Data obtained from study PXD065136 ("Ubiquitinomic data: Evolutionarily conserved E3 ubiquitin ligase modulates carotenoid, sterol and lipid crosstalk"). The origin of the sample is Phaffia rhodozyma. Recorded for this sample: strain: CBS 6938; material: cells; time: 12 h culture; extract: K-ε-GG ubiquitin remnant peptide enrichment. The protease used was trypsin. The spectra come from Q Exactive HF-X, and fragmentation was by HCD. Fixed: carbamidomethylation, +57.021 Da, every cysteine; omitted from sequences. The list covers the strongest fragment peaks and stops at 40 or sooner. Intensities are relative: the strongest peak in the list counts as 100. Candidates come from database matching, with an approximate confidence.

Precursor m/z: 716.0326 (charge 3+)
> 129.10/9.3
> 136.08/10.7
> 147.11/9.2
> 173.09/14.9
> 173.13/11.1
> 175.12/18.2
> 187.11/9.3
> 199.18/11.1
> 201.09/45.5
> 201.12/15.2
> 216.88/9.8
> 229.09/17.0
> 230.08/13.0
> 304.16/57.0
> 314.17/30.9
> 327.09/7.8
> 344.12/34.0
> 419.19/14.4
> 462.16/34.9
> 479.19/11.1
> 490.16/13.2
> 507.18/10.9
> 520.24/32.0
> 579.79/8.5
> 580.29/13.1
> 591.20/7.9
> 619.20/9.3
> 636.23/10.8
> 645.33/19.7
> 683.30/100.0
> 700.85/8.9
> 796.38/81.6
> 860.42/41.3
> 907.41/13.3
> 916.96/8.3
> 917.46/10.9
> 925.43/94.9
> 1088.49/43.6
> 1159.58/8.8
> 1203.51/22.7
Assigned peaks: {"147.11": "y1 +K", "645.33": "y12 2+", "860.42": "y16 2+", "916.96": "y17 2+ +I", "201.09": "b2 +AE", "314.17": "b3 +L", "129.10": "y1-H2O", "201.12": "y2-NH3", "700.85": "y13-H2O 2+", "173.09": "a2", "917.46": "y17 2+ 13C"}
Top hit: AELISVDEPQHSTELHAAAK
Match probability: 90%
Lower-ranked matches: none close
Molecular formula: C92H148N26O33 | Monoisotopic mass: 2145.0702 Da | Mass error: +2.7 ppm | Cleavages seen: 5 of 19 | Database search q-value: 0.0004 | Protein match: Aromatic amino acid aminotransferase and related proteins (A0A0F7SUL7) | Protein positions: 17-36 | Organism: Phaffia rhodozyma | Residues the ladder does not order: A1-E2, S5-E8, P9-A19
Apparently also in the isolation window: GGNDYEIYTDER [z=2] - y1 175.12, b3 229.09, y2 304.16, b4 344.12, y3 419.19, b5 507.18, y4 520.24, b6 636.23, y5 683.30, y6 796.38, y7 925.43, y8 1088.49, y9 1203.51